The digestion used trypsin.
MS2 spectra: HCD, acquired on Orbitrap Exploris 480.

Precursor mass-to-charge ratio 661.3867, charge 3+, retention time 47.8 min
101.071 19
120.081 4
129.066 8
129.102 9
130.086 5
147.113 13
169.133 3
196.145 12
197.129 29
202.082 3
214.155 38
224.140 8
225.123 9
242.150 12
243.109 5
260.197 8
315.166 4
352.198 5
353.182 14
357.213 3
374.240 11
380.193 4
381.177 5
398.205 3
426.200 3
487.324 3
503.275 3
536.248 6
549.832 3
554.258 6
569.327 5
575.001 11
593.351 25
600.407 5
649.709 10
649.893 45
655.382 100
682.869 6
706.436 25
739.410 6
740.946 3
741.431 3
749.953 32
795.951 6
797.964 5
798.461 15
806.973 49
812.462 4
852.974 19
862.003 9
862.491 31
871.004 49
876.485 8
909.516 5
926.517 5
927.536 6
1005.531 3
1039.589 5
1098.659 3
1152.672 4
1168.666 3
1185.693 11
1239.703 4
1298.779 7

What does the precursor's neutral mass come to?
Subtract 1.00728 from the m/z and multiply the result by 3: 1981.138 Da.

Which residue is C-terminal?
K, that is, lysine.

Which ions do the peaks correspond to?
101.071,a1+
129.102,y1-H2O+
130.086,y1-NH3+
147.113,y1+
202.082,internal-NS
214.155,a2+
224.140,b2-H2O+
225.123,b2-NH3+
242.150,b2+
243.109,internal-QN
260.197,y2+
315.166,internal-NSI
352.198,b3-H2O+
353.182,b3-NH3+
357.213,y3-NH3+
374.240,y3+
487.324,y4+
549.832,y9++
554.258,b5-NH3+
593.351,y10++
600.407,y5+
649.893,y11++
655.382,prec-H2O+++
682.869,b12-H2O++
706.436,y12++
739.410,b13-H2O++
740.946,y13-H2O++
749.953,y13++
795.951,b14-H2O++
797.964,y14-H2O++
798.461,y14-NH3++
806.973,y14++
852.974,b15-H2O++
862.003,y15-H2O++
862.491,y15-NH3++
871.004,y15++
909.516,b16-H2O++
927.536,y16++
1098.659,y9+
1168.666,y10-NH3+
1185.693,y10+
1298.779,y11+

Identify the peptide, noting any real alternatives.
QIQNSIISNIRDLINLK
Conf.: 99%

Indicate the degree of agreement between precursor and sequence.
theoretical_mz=661.3846; error=+3.1 ppm.

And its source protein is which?
GntR domain protein (Celly_0300, F0RHM6, Cellulophaga lytica), residues 13 to 29.